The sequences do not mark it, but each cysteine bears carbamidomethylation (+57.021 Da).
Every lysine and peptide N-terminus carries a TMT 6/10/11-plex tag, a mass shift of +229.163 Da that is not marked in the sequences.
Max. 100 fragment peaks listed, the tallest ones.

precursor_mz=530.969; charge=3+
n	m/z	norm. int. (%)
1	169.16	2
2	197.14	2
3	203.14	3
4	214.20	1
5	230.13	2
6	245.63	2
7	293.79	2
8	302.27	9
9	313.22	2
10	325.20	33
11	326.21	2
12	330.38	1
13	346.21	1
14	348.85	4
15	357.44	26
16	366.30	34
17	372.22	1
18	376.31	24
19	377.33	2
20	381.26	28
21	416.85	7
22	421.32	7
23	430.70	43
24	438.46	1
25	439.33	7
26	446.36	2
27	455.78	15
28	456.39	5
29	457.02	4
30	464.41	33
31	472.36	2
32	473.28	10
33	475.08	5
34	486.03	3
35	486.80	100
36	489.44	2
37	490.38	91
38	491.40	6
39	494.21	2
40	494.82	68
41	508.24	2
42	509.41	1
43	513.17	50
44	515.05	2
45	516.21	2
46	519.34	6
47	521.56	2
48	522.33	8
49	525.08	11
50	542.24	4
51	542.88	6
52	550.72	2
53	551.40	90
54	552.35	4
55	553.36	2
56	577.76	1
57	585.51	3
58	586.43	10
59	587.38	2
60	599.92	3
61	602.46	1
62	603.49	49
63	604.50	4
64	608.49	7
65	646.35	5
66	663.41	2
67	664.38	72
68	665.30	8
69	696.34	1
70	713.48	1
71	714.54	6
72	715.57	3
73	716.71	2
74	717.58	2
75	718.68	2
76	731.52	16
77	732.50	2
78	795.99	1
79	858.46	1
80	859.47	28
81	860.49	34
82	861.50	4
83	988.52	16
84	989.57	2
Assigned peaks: 490.38 [y2+]; 551.40 [b8++]; 664.38 [b4+]; 494.82 [b7++]; 603.49 [y3+]; 430.70 [b6++]; 366.30 [y4++]; 860.49 [b6+]; 464.41 [y6++]; 381.26 [b5++]; 376.31 [y1+]; 988.52 [b7+]; 731.52 [y4+]; 525.08 [parent-H2O+++]; 473.28 [y2-NH3+]; 586.43 [y3-NH3+]; 302.27 [y3++]; 665.30 [b4+ iso1]; 608.49 [b9++]; 714.54 [y4-NH3+]; 491.40 [y2+ iso1]; 646.35 [b4-H2O+]; 861.50 [b6+ iso1]; 604.50 [y3+ iso1]; 585.51 [y3-H2O+]; 715.57 [y4-NH3+ iso1]; 989.57 [b7+ iso1]; 732.50 [y4+ iso1]; 377.33 [y1+ iso1]; 587.38 [y3-NH3+ iso1]
Match: SESMPVQLNK
P(correct): 99%
Competing matches: nothing close
Modified residues: only the fixed ones
Monoisotopic mass: 1589.8853 Da
Intensity explained: 64%
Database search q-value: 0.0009
Precursor neutral mass: 1589.885 Da
Stretches of unproven order: S1-M4

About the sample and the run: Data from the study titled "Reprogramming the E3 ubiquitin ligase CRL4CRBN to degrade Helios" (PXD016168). The biological source of the sample is Homo sapiens. Protease for the digest: trypsin. Fragment spectra were generated by CID and measured on Orbitrap Fusion Lumos. Low-resolution MS/MS; allow 0.5 m/z on fragment masses.